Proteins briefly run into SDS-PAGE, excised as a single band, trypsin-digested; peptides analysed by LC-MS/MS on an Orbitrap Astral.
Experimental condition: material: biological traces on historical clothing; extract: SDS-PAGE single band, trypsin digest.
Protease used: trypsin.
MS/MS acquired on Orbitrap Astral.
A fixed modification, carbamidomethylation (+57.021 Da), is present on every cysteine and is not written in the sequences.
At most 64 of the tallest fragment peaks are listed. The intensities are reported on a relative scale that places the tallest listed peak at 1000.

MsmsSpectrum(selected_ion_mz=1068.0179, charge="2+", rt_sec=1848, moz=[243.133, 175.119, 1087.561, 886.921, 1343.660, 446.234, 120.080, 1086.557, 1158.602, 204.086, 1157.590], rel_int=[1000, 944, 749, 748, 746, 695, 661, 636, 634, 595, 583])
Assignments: 175.119 y1 +R; 1086.557 y9; 1157.590 y10 +A; 1343.660 y12 +DA; 243.133 b2 +LE; 120.080 immonium F; 1087.561 y9 iso1; 1158.602 y10 iso1
Plausible peptides: {"LEVSEAYDAAAQTYSLTFR": 0.90}
Modifications: none
Calculated monoisotopic mass: 2134.0219 Da
Error: -0.3 ppm
Intensity explained: 74%
Bond coverage: 5 of 18
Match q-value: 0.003
Observed mass: 2134.021 Da